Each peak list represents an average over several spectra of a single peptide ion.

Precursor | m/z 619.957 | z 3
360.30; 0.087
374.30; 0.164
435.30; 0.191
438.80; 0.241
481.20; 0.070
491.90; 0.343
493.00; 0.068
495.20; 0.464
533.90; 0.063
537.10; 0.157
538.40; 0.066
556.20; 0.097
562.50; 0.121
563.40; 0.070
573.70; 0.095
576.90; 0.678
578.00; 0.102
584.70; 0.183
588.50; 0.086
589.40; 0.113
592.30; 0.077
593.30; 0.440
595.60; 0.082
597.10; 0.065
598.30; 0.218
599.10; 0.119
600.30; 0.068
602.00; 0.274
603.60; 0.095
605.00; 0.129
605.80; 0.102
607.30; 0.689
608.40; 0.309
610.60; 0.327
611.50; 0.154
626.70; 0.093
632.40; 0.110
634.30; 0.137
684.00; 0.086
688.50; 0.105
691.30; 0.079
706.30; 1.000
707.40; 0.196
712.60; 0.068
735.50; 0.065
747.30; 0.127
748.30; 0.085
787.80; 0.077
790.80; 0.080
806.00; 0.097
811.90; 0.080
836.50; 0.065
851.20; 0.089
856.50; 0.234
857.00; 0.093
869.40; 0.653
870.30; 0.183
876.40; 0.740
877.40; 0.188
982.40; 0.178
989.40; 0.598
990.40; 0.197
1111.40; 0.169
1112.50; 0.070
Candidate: FM[Oxidation]QNPLEIYVDDETK, 0.99
PTMs: oxidation on M2
Calculated mass: 1856.8502 Da
Cleavages seen: 10 of 14
Protein match: ATP-dependent RNA helicase uap56 (uap56, O13792)
Residues whose order the peaks leave open: F1-N4, D12-E13
Ion assignments: 607.30 is y5; 706.30 is y6; 869.40 is y7; 435.30 is y7++; 982.40 is y8; 491.90 is y8++; 1111.40 is y9; 556.20 is y9++; 537.10 is b4; 634.30 is b5; 747.30 is b6; 876.40 is b7; 438.80 is b7++; 989.40 is b8; 495.20 is b8++; 576.90 is b9++; 626.70 is b10++; 684.00 is b11++; 806.00 is b13++; 856.50 is b14++; 608.40 is y5 isotope; 707.40 is y6 isotope; 870.30 is y7 isotope; 877.40 is b7 isotope; 990.40 is b8 isotope; 1112.50 is y9 isotope

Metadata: Species sampled: Schizosaccharomyces pombe. Fragmented by CID. Expect fragment mass errors of up to 0.5 m/z.